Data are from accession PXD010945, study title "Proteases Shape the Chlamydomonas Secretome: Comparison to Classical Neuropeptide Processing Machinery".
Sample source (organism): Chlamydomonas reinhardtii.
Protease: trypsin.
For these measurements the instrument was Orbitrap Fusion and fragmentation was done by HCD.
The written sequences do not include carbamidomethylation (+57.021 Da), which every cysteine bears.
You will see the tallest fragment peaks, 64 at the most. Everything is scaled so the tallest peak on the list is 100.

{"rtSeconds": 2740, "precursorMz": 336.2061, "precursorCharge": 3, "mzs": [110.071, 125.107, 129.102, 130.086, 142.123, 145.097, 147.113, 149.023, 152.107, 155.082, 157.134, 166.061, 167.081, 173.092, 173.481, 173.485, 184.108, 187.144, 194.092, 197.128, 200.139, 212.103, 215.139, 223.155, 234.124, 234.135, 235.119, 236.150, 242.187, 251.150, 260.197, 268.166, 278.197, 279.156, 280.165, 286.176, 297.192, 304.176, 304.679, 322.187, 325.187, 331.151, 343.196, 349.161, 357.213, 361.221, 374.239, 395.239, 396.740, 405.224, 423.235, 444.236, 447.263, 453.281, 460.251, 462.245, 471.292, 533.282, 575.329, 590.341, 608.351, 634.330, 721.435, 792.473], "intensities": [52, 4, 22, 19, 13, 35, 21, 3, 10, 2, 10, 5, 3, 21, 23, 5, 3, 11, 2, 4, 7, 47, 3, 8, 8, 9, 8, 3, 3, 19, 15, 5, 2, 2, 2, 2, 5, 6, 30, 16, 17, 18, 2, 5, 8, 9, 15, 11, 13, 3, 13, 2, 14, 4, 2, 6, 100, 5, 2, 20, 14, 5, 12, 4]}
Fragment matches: [(147.113, "y1 +K"), (260.197, "y2 +I"), (374.239, "y3 +N"), (471.292, "y4 +P"), (236.150, "y4²⁺"), (608.351, "y5 +H"), (304.679, "y5²⁺"), (721.435, "y6 +L"), (361.221, "y6²⁺"), (792.473, "y7 +A"), (396.740, "y7²⁺"), (447.263, "y8²⁺ +T"), (215.139, "b2 +LT"), (286.176, "b3 +A"), (129.102, "y1-H2O"), (130.086, "y1-NH3"), (242.187, "y2-H2O"), (357.213, "y3-NH3"), (453.281, "y4-H2O"), (197.128, "b2-H2O"), (268.166, "b3-H2O"), (187.144, "a2"), (145.097, "TA-CO internal"), (155.082, "TA-H2O internal"), (173.092, "TA internal"), (184.108, "PN-CO internal"), (212.103, "PN internal"), (223.155, "LH-CO internal"), (235.119, "HP internal"), (251.150, "LH internal"), (322.187, "ALH internal"), (325.187, "PNI internal"), (349.161, "HPN internal"), (423.235, "TALH internal"), (462.245, "LHPN internal"), (110.071, "imm. H")]
Ranked matches:
1. LTALHPNIK: almost certain
Modified residues: none | Formula: C46H79N13O12 | Monoisotopic mass: 1005.5971 Da | Share of listed intensity explained: 76% | Backbone bonds with an ion: 8 of 8 | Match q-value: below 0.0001 | Protein match: Probable N-acetyl-gamma-glutamyl-phosphate reductase, chloroplastic (CHLRE_03g146187v5, A8J2X6) | Protein's organism: Chlamydomonas reinhardtii | Order not fixed by the main ion series: none